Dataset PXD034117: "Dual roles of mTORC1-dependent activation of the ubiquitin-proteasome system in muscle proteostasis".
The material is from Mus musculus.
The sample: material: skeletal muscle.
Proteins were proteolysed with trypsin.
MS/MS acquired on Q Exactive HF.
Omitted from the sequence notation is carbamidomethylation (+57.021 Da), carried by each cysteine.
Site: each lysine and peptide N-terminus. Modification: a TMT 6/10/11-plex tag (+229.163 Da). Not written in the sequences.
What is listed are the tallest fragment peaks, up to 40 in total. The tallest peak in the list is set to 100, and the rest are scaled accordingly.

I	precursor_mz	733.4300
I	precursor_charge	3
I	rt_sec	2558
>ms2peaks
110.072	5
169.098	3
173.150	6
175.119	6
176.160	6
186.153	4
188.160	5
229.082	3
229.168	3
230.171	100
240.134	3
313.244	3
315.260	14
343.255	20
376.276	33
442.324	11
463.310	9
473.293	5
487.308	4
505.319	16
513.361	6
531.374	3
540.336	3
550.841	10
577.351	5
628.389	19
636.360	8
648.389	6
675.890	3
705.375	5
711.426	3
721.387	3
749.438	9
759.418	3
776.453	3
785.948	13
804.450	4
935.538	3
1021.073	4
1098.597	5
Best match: IVADKDYSVTANSK
Est. probability: 99%
Precursor error: +5.4 ppm | Share of listed intensity explained: 74% | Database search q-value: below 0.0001 | Source protein: L-lactate dehydrogenase B chain (Ldhb, P16125) | Residues whose order the peaks leave open: K5-D6
Fragment assignments:
y1+: 376.276
y2+: 463.310
y3+: 577.351
y4+: 648.389
y5+: 749.438
y7+: 935.538
y8+: 1098.597
y10++: 785.948
b1+: 343.255
b2+: 442.324
b3+: 513.361
b4+: 628.389
b6++: 550.841
b8++: 675.890
a1+: 315.260
int DK: 473.293
int KDY: 636.360
intact tag: 230.171